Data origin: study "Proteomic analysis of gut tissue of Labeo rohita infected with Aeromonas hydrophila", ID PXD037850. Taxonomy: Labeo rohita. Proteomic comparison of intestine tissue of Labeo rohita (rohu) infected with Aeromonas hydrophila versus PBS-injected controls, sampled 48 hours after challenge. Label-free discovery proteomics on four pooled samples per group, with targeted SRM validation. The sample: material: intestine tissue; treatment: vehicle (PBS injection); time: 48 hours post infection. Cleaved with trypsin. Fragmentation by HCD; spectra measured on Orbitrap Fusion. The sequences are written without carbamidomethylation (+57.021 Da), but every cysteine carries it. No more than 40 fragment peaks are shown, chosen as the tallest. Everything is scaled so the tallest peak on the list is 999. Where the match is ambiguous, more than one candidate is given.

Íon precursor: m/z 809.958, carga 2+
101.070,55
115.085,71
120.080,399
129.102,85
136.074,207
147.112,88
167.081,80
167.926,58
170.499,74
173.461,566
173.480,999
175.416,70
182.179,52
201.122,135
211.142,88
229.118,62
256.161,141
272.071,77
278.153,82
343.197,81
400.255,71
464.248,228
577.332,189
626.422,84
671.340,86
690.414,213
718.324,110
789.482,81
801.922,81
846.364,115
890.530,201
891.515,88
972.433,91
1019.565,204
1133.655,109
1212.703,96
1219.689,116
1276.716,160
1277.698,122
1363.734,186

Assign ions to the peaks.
{"y1": 147.112, "y4": 464.248, "y5": 577.332, "y6": 690.414, "y7": 789.482, "y8": 890.530, "y9": 1019.565, "y11": 1219.689, "y12": 1276.716, "y13": 1363.734, "b3": 256.161, "b4": 343.197, "y1-H2O": 129.102, "y6-CH4SO": 626.422, "y12-CH4SO": 1212.703, "a2": 115.085}

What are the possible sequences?
* AALSGSLETVILGLM(ox)K [secure]

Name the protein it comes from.
Annexin (H4Q32_018301, A0ABQ8LD50), residues 87 to 102.

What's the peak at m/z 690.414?
m/z 690.414, ion y6, the last 6 residues (ILGLMK), charge 1+.